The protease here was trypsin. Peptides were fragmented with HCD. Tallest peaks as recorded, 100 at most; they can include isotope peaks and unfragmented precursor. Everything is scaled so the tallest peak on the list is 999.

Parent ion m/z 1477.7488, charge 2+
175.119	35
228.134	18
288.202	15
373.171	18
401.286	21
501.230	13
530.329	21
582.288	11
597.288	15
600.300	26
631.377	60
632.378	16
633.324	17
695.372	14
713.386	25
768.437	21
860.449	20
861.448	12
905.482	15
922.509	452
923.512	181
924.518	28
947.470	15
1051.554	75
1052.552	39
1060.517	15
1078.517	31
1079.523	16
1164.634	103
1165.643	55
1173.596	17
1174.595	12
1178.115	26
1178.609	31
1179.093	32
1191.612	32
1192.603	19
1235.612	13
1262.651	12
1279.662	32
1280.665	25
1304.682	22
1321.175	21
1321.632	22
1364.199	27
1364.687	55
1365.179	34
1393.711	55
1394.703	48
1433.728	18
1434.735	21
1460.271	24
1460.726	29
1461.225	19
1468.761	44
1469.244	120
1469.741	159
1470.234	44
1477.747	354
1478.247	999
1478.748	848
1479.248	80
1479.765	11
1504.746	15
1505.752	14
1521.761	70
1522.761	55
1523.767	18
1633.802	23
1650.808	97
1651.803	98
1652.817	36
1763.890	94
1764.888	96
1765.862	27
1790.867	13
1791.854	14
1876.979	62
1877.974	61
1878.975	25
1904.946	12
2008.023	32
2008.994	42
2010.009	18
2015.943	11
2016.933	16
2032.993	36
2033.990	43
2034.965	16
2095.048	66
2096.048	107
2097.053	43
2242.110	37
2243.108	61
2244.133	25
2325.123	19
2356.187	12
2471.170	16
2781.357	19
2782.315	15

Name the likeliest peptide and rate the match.
VQSGLDLFSMLLEQNDLEPGHTELLR (0.99)

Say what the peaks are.
y1	175.119
b2	228.134
y2	288.202
internal SGLD	373.171
y3	401.286
y4	530.329
b6-H2O	582.288
b6	600.300
y5	631.377
y5 iso1	632.378
b7-H2O	695.372
b7	713.386
y6	768.437
b8	860.449
b8 iso1	861.448
y8-NH3	905.482
y8	922.509
y8 iso1	923.512
y8 iso2	924.518
b9	947.470
y9	1051.554
y9 iso1	1052.552
b10-H2O	1060.517
b10	1078.517
b10 iso1	1079.523
y10	1164.634
y10 iso1	1165.643
b11-H2O	1173.596
b11-H2O iso1	1174.595
y20^2	1178.115
y20^2 iso1	1178.609
b11	1191.612
y21^2	1235.612
y11-NH3	1262.651
y11	1279.662
y11 iso1	1280.665
b12	1304.682
y24^2	1364.199
y12	1393.711
y12 iso1	1394.703
b13	1433.728
b13 iso1	1434.735
precursor-H2O^2	1468.761
precursor-NH3^2	1469.244
precursor-NH3^2 iso1	1469.741
precursor-NH3^2 iso2	1470.234
precursor^2	1477.747
precursor^2 iso1	1478.247
precursor^2 iso2	1478.748
precursor^2 iso3	1479.248
y13-NH3	1504.746
y13-NH3 iso1	1505.752
y13	1521.761
y13 iso1	1522.761
y13 iso2	1523.767
y14-NH3	1633.802
y14	1650.808
y14 iso1	1651.803
y14 iso2	1652.817
y15	1763.890
y15 iso1	1764.888
b16	1790.867
y16	1876.979
y16 iso1	1877.974
y16 iso2	1878.975
y17	2008.023
b18-NH3	2015.943
b18-NH3 iso1	2016.933
b18	2032.993
b18 iso1	2033.990
y18	2095.048
y18 iso1	2096.048
y18 iso2	2097.053
y19	2242.110
y19 iso1	2243.108

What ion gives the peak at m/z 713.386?
You are looking at b7 at m/z 713.386, which corresponds to the first 7 residues (VQSGLDL), charge 1+.

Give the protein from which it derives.
FAS-associated death domain protein (FADD, Q13158), residues 39 to 64.